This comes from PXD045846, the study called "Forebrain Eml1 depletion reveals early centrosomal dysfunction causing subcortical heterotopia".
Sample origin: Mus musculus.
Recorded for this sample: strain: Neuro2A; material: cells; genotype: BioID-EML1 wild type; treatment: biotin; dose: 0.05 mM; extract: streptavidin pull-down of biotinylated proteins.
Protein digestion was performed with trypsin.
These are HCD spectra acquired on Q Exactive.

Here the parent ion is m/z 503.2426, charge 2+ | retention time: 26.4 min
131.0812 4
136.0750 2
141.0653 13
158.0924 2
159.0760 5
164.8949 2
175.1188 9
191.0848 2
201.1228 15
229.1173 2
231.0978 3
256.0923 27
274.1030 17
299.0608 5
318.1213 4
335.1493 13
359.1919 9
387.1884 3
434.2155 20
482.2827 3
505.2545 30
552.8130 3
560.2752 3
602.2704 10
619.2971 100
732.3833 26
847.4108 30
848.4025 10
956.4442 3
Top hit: GTDINAVC(+57.02)R - firm, 99%
Calculated monoisotopic mass: 1004.4709 Da
Bonds covered: 7 of 8
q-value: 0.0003
Observed mass: 1004.471 Da
Annotation:
y1	175.1188
y2	335.1493
y3	434.2155
y4	505.2545
y5	619.2971
y6	732.3833
y7	847.4108
b2	159.0760
b3	274.1030
b4	387.1884
y1-NH3	158.0924
y2-NH3	318.1213
y5-NH3	602.2704
b2-H2O	141.0653
b3-H2O	256.0923
a2	131.0812
a4	359.1919
DI-CO internal	201.1228
DI internal	229.1173